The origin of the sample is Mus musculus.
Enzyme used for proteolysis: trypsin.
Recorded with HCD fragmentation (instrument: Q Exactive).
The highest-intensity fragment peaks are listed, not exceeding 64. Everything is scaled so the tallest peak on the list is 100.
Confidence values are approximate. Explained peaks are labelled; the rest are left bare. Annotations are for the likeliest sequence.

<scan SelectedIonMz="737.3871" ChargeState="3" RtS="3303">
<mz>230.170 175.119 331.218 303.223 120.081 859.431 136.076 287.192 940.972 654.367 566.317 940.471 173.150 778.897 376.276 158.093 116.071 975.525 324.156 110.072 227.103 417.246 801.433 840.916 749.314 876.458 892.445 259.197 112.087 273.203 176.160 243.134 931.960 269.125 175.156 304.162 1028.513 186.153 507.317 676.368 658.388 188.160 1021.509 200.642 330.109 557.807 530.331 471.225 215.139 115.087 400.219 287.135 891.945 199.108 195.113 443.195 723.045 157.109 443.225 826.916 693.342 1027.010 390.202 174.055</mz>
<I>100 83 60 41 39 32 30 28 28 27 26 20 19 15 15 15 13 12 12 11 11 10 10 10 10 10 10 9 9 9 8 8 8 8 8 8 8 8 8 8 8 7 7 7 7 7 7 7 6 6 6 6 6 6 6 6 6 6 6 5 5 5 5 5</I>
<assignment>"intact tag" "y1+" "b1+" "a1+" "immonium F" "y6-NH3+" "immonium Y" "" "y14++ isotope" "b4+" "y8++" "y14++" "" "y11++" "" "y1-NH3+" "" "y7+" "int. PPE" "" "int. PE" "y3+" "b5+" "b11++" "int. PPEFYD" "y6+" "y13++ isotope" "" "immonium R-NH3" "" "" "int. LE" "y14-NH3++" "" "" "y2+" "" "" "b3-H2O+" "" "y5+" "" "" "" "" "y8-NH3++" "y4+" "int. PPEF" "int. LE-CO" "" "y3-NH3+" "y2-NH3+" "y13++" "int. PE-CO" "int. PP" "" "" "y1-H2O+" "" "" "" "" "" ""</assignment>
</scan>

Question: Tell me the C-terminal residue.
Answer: Arginine, i.e. R.

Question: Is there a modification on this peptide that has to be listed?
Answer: Yes. Present: a TMT 6/10/11-plex tag on the N-terminus and dioxidation on W10.

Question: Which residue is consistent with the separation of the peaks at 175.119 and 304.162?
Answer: Observed 129.043, residue mass 129.043, matched to glutamate (E).

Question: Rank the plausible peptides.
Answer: (tmt)-TPPEFYDRVW(diox)QILER
Match confidence: strong, 90%
Close rivals: -

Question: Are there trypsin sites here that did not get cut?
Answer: Uncut after R8; total 1.

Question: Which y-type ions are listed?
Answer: y1, y2, y3, y4, y5, y6, y7, y8, y11, y13 and y14.

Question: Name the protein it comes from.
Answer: Phosphorylase b kinase regulatory subunit beta (Phkb, Q7TSH2), residues 929 to 943.